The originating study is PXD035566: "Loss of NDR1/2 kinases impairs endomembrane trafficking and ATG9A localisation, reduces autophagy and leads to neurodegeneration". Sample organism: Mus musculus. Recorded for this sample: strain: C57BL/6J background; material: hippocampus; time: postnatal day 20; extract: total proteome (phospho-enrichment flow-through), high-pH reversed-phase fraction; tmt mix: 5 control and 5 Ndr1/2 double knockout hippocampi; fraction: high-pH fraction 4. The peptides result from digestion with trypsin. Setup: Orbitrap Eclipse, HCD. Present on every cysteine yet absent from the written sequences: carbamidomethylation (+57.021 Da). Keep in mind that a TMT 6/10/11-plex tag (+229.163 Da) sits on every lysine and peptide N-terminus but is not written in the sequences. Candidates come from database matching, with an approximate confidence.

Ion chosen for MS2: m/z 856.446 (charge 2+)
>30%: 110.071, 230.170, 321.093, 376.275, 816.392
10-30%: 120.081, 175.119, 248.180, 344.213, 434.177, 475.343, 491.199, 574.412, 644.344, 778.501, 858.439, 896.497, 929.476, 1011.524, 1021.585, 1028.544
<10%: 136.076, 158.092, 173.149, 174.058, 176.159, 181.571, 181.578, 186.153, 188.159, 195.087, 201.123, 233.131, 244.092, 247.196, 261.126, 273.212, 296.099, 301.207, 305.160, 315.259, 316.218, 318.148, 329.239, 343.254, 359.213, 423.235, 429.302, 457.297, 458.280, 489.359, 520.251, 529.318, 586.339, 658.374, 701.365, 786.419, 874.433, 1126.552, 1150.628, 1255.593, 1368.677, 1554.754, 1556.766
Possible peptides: {"NLEDDIVFNTFR": "99%"}
Mods: only the fixed ones; Elemental formula: C74[13C]4H119N18[15N]O24; Intensity explained: 40%; Cleavages seen: 9 of 11; Precursor neutral mass: 1710.877 Da
Fragment annotation: intact tag 230.170, b5 816.392, Imm-F 120.081, y1 175.119, b1 344.213, b6 929.476, y7 896.497, y8 1011.524, b7 1028.544, b4 701.365, b3 586.339, a1 316.218, b2 457.297, y4-NH3 520.251, y1-NH3 158.092, a2 429.302, y10 1255.593, y2-NH3 305.160, y9 1126.552, y3 423.235, y11 1368.677